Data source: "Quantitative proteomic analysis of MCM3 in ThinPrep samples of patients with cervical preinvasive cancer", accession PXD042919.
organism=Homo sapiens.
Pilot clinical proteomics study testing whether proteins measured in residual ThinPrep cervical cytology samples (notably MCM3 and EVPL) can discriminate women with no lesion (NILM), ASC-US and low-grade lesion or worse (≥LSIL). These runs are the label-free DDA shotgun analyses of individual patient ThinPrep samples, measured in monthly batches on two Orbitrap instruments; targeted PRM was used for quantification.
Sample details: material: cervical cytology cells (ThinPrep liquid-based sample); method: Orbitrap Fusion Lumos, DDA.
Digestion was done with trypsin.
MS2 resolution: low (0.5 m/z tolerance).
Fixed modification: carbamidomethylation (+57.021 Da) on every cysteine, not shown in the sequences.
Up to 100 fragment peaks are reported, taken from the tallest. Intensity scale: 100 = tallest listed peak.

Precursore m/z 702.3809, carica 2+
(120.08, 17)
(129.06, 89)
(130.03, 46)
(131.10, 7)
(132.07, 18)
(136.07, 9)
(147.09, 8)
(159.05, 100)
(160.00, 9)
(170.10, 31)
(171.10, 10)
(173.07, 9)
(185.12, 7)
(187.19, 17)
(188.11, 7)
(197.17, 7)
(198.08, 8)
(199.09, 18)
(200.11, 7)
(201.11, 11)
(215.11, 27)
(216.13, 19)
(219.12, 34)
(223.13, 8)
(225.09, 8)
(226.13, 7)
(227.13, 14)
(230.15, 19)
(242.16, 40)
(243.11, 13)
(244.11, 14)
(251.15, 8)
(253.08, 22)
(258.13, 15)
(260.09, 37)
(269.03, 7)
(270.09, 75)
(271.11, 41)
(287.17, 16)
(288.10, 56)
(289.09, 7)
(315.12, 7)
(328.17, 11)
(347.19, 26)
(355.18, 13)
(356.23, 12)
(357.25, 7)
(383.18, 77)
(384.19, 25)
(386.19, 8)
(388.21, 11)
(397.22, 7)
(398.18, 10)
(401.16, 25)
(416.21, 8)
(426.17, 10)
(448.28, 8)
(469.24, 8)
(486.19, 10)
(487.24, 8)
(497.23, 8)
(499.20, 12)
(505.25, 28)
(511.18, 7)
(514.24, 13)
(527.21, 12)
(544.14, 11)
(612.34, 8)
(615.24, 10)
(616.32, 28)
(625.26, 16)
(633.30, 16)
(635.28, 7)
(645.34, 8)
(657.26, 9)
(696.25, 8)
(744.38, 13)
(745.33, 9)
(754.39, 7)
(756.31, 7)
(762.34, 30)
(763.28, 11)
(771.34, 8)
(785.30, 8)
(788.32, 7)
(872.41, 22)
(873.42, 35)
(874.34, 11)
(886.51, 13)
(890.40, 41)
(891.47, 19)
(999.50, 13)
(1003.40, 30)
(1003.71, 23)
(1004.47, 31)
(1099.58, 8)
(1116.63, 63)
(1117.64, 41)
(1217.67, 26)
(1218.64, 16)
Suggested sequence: WTLLQEQGTKTV (near certain, 99%)
Modified residues: none | Mass error: +1.2 ppm | Cleavages seen: 10 of 11 | Measured neutral mass: 1402.747 Da | Stretches of unproven order: T11-V12
Interpreted peaks: 201.11 -> y(2)-H2O, 219.12 -> y(2), 260.09 -> a(2), 270.09 -> b(2)-H2O, 288.10 -> b(2), 347.19 -> y(3), 383.18 -> b(3)-H2O, 384.19 -> b(3)-H2O M+1, 401.16 -> b(3), 448.28 -> y(4), 486.19 -> a(4), 505.25 -> y(5), 514.24 -> b(4), 616.32 -> y(6)-NH3, 625.26 -> b(5)-NH3, 633.30 -> y(6), 744.38 -> y(7)-H2O, 754.39 -> b(6)-NH3, 762.34 -> y(7), 763.28 -> y(7) M+1, 771.34 -> b(6), 872.41 -> y(8)-H2O, 873.42 -> y(8)-NH3, 874.34 -> y(8)-NH3 M+1, 890.40 -> y(8), 891.47 -> y(8) M+1, 1003.40 -> y(9), 1099.58 -> y(10)-NH3, 1116.63 -> y(10), 1117.64 -> y(10) M+1, 1217.67 -> y(11), 1218.64 -> y(11) M+1